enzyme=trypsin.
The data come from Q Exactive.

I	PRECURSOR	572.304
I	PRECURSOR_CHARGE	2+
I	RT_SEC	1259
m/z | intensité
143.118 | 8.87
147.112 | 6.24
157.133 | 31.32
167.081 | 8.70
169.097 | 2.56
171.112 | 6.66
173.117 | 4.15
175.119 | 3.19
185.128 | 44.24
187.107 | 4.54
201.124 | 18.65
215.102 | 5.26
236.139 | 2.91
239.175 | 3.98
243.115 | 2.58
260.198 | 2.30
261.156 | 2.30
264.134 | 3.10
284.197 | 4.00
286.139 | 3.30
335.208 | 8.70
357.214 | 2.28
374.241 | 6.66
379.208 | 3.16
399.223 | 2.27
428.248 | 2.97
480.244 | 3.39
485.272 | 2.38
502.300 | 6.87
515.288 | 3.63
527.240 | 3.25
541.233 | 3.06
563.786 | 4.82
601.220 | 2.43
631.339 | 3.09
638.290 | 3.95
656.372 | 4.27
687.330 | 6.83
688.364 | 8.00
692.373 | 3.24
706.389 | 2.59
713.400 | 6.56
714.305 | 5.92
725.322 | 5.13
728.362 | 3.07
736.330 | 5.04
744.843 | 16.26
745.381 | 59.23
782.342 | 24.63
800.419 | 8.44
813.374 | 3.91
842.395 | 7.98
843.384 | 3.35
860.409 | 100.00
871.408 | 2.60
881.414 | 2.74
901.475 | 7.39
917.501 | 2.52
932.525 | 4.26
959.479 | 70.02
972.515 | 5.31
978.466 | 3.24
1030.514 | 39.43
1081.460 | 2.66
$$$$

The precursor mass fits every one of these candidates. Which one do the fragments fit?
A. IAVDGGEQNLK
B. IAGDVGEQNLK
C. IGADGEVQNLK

Answer: A
A count of matched b and y ions gives 14 for A, 10 for B and 6 for C.

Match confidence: 99%
Annotation: {"y8": 860.409, "y9": 959.479, "y7": 745.381, "b2": 185.128, "y10": 1030.514, "a2": 157.133, "int. AV-CO": 143.118, "y6": 688.364, "y8-H2O": 842.395, "y4": 502.300, "int. AV": 171.112, "y3": 374.241, "y1": 147.112, "int. VD": 215.102, "p-NH3 2+": 563.786, "int. VD-CO": 187.107, "b3": 284.197, "y9 2+": 480.244, "y8-NH3": 843.384, "int. AVD": 286.139, "y5": 631.339, "y7-NH3": 728.362, "y4-NH3": 485.272, "y2": 260.198, "y3-NH3": 357.214, "b4": 399.223}